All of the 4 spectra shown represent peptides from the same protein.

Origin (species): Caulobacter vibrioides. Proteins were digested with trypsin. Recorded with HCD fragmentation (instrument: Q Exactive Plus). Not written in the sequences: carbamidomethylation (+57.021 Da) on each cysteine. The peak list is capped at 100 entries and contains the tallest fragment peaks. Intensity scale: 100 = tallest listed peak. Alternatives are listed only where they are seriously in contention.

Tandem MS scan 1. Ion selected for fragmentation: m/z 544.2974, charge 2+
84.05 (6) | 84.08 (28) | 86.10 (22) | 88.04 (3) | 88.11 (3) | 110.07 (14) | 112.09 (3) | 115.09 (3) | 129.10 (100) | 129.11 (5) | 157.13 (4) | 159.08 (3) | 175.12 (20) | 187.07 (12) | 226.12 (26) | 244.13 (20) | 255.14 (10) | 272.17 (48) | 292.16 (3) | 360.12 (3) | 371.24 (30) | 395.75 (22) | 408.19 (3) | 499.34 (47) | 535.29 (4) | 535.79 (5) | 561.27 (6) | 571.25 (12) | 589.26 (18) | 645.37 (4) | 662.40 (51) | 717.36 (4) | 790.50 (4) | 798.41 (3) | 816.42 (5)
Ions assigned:
84.05	a1
84.08	immonium K-NH3
88.04	immonium D
112.09	immonium R-NH3
129.11	immonium R
159.08	internal AD-CO
175.12	y1
187.07	internal AD
244.13	internal DK
255.14	y2-NH3
272.17	y2
292.16	internal KY
371.24	y3
395.75	y6++
408.19	b4-H2O
499.34	y4
535.29	p-H2O++
535.79	p-NH3++
561.27	a5
571.25	b5-H2O
589.26	b5
645.37	y5-NH3
662.40	y5
717.36	b6
790.50	y6
798.41	b7-H2O
816.42	b7
Ranked matches:
* (-17.03)-QADKYKVPR (confidence 0.99)

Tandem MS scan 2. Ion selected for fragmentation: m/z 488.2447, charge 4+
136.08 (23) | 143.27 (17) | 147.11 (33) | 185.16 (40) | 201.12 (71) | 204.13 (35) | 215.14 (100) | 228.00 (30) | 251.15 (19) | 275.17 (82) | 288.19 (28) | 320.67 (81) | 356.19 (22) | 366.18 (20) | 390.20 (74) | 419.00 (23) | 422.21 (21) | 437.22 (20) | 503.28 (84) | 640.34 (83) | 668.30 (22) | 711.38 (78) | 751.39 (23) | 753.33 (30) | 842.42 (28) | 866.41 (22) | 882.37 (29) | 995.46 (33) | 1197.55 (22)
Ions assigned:
136.08	immonium Y
147.11	y1
204.13	y2
215.14	a2
251.15	internal HI
275.17	y3
320.67	y6++
356.19	y7++
366.18	internal HID
390.20	y4
437.22	internal AHID
503.28	y5
640.34	y6
711.38	y7
842.42	y8
995.46	b8
Ranked matches:
* IEDYRNFGIMAHIDAGK (confidence 0.99)

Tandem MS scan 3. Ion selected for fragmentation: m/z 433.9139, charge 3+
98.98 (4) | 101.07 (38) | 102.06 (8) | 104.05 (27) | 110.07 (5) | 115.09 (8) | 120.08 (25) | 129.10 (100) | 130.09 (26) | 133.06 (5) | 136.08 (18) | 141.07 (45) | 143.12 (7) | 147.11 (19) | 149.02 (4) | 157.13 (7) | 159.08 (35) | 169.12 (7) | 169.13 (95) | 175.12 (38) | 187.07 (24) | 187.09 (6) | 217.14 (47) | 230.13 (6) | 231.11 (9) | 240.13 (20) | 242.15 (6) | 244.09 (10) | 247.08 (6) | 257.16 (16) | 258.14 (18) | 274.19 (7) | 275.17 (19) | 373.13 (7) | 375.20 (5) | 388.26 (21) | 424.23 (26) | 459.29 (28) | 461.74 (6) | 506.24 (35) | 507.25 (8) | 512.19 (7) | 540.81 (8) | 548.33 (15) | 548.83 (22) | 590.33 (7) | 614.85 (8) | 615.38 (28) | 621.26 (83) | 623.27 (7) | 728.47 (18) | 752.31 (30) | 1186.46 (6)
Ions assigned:
101.07	immonium Q
102.06	immonium E
129.10	y1-H2O
130.09	y1-NH3
147.11	y1
159.08	a2
187.07	b2
257.16	y2-H2O
258.14	y2-NH3
275.17	y2
373.13	internal DQE
388.26	y3
459.29	y4
548.33	y10-H2O++
548.83	y10-NH3++
614.85	y11++
615.38	y6
728.47	y7
Ranked matches:
* ADQEKLGVALQK (confidence 0.99)
Probably co-isolated: LMDMAER/2 at m/z 433.20, with y1 175.12, y3 375.20, y4 506.24, y5 621.26, y6 752.31

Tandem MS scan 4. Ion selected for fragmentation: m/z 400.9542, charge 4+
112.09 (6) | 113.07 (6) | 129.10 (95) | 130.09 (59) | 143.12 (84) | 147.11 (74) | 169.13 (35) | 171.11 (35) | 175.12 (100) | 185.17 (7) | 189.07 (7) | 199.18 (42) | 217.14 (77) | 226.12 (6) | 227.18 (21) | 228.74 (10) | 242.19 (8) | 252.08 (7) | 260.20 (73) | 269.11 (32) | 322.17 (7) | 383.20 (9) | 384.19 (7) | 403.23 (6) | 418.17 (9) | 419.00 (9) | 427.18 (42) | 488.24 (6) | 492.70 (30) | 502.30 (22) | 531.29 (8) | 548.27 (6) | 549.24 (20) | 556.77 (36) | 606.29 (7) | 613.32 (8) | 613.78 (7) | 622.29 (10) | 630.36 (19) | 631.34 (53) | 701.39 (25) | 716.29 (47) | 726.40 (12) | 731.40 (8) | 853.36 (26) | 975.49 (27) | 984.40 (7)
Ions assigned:
112.09	immonium R-NH3
129.10	y1-H2O
130.09	y1-NH3
147.11	y1
217.14	a2
242.19	y2-H2O
260.20	y2
322.17	y5-NH3++
488.24	y8++
556.77	y9++
622.29	y10++
975.49	y8
Ranked matches:
* MLLMHSNNREDIK (confidence 0.99)

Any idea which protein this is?
Elongation factor G (fusA, B8H414).

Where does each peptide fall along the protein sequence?
IEDYRNFGIMAHIDAGK (7-23), QADKYKVPR (122-130), MLLMHSNNREDIK (355-367), ADQEKLGVALQK (419-430).

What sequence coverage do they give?
51 of 692 residues covered (7%).